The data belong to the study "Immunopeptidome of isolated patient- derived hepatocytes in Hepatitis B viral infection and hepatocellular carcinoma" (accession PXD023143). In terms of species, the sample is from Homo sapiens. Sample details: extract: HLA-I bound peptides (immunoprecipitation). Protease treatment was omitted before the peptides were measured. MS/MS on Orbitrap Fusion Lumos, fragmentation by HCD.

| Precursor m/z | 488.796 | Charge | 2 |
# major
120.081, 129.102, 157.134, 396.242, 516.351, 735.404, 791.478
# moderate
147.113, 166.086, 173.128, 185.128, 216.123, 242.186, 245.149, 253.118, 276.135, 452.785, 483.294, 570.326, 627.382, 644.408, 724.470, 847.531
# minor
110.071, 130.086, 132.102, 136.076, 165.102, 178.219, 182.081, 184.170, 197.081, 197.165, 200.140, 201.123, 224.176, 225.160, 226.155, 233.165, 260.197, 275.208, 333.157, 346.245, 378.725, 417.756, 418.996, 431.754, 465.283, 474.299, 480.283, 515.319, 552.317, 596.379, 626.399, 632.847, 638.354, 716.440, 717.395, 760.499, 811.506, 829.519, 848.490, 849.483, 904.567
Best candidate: KLPGSSKIF
How sure: 0.80
Alternative assignments: KLPKGTVSF [0.10]
The evidence is split between these peptides.
Fragment annotation, assuming the first: y(1) 166.086; y(6) 638.354; y(7) 735.404; y(8) 848.490; b(2) 242.186; b(5) 483.294; b(6) 570.326; b(8) 811.506; y(7)-H2O 717.395; b(2)-H2O 224.176; b(2)-NH3 225.160; b(5)-H2O 465.283; b(6)-H2O 552.317; precursor-NH3^2 480.283; immonium F 120.081